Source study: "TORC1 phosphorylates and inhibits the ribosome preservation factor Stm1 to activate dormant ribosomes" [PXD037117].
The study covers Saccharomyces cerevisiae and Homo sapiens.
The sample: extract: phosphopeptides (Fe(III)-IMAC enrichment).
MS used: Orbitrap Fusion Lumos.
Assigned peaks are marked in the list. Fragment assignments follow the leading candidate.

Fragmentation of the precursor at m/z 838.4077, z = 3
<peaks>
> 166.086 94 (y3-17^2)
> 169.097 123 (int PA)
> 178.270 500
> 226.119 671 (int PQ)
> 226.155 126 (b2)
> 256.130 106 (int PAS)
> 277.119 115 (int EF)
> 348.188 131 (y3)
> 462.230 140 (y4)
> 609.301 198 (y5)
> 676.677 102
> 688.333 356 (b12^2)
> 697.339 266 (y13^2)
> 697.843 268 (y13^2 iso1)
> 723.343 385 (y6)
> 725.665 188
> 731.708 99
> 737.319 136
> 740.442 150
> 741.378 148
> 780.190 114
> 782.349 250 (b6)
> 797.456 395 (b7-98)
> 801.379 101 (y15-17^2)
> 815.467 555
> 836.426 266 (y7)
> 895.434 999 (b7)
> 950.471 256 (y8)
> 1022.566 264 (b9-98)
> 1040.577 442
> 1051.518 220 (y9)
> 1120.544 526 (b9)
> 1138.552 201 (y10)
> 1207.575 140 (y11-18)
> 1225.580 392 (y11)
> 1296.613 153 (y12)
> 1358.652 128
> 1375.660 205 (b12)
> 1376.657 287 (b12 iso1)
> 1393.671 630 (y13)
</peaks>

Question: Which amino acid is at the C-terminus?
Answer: Lysine, K.

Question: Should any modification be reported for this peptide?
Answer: Yes. Mods: phosphorylation on S3.

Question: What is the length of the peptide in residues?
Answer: The peptide is 22 residues long.

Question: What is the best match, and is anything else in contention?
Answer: KPS(ph)LEFLPQPASSTNLNFNSNK
Reliability: 99%
Other candidates: none in contention

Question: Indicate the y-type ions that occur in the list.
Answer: y3, y4, y5, y6, y7, y8, y9, y10, y11, y12 and y13.

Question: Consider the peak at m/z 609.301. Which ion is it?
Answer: The peak at m/z 609.301 belongs to y5, i.e. the last 5 residues (FNSNK), charge 1+.

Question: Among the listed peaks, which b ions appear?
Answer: b2, b6, b7, b9 and b12.

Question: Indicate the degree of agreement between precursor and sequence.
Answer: Theoretical m/z = 838.4072, thus error = +0.5 ppm.